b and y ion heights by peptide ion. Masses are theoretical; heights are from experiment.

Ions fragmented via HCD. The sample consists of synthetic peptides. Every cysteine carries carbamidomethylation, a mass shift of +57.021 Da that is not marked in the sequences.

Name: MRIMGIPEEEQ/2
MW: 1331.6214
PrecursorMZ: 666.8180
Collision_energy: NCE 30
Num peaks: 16
147.076 74 y1
276.119 7 y2
288.149 3 b2
401.233 1 b3
405.162 4 y3
464.741 1 b8^2
529.262 1 b9^2
532.273 7 b4
589.295 10 b5
631.257 64 y5
702.379 100 b6
744.341 2 y6
799.432 2 b7
928.474 14 b8
1057.517 21 b9
1186.559 20 b10

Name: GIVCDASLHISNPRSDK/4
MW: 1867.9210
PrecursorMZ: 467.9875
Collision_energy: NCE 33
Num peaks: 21
147.113 56 y1
169.096 26 y4^3
171.113 67 b2
351.853 10 y9^3
442.237 16 y12^3
458.746 24 y8^2
480.579 8 y13^3
527.275 62 y9^2
533.923 53 y14^3
577.287 11 b11^2
583.817 25 y10^2
602.326 34 y5
627.333 40 y11^2
662.852 48 y12^2
716.369 18 y6
720.365 100 y13^2
800.381 79 y14^2
803.401 79 y7
804.402 34 b15^2
916.485 40 y8
1053.544 16 y9

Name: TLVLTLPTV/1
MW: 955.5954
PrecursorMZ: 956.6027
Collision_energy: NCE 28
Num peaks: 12
215.139 24 b2
219.134 5 y2
314.207 51 b3
316.187 100 y3
427.292 38 b4
429.271 46 y4
528.339 63 b5
530.318 3 y5
641.423 30 b6
643.403 3 y6
738.476 2 b7
742.471 2 y7

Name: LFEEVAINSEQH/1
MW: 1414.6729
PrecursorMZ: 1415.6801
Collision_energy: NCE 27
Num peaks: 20
156.077 7 y1
284.135 9 y2
390.202 3 b3
413.178 8 y3
500.210 29 y4
519.245 10 b4
614.253 100 y5
618.313 15 b5
689.350 52 b6
727.337 45 y6
798.374 51 y7
802.435 31 b7
897.442 20 y8
916.477 10 b8
1003.509 12 b9
1026.485 12 y9
1132.552 14 b10
1155.528 10 y10
1260.611 23 b11
1302.596 2 y11

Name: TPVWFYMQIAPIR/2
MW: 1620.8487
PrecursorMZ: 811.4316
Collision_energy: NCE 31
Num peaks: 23
175.119 7 y1
199.108 28 b2
288.203 1 y2
298.176 40 b3
385.256 19 y3
456.293 17 y4
484.255 16 b4
569.377 11 y5
631.324 7 b5
662.847 1 y10^2
697.436 18 y6
760.908 4 y12^2
794.387 3 b6
828.476 37 y7
925.428 2 b7
991.539 76 y8
1053.486 1 b8
1138.608 100 y9
1166.570 1 b9
1237.607 1 b10
1324.687 96 y10
1423.755 26 y11
1520.808 2 y12

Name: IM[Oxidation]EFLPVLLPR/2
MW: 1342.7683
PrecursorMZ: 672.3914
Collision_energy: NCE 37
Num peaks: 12
175.119 5 y1
261.127 21 b2
272.172 15 y2
385.256 7 y3
390.169 19 b3
498.340 6 y4
537.238 6 b4
597.408 3 y5
694.461 100 y6
807.545 26 y7
954.614 26 y8
1083.656 52 y9

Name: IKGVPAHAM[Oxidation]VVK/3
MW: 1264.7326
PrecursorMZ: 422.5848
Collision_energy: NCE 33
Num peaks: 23
147.113 19 y1
173.128 1 y3^2
242.186 4 b2
246.181 6 y2
299.208 1 b3
345.250 1 y3
350.694 20 y6^2
352.216 1 b7^2
386.213 4 y7^2
398.276 2 b4
434.739 100 y8^2
461.252 6 b9^2
484.273 3 y9^2
492.285 3 y4
510.787 2 b10^2
512.784 11 y10^2
563.322 11 y5
566.366 2 b6
576.832 21 y11^2
700.381 9 y6
771.418 5 y7
868.471 18 y8
1024.561 1 y10